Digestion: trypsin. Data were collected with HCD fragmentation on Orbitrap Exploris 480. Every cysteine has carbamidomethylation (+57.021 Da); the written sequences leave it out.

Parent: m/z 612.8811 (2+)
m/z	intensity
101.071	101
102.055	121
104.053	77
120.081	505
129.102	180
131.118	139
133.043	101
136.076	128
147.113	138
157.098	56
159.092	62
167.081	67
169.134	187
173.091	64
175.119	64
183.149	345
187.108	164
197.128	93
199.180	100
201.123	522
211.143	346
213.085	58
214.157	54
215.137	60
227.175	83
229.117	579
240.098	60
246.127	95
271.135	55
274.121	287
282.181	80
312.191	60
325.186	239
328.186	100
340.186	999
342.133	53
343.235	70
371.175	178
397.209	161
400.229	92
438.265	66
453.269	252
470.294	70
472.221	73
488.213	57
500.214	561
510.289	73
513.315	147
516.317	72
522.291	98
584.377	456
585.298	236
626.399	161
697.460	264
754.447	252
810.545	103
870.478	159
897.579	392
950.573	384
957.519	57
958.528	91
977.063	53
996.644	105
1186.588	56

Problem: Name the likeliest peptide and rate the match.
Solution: DLVSILPLNLK 0.99

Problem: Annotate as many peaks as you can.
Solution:
129.10 → y1-H2O
147.11 → y1
201.12 → a2
229.12 → b2
325.19 → internal PLN
328.19 → b3
397.21 → b4-H2O
470.29 → y4-NH3
510.29 → b5-H2O
584.38 → y5
697.46 → y6
810.55 → y7
897.58 → y8
996.64 → y9
Probable co-eluting peptide: FATADLIGVPVQIIAGPR (3+, m/z 613.36): y1 175.12, y4 400.23, y5 513.32, y6 626.40, y9 950.57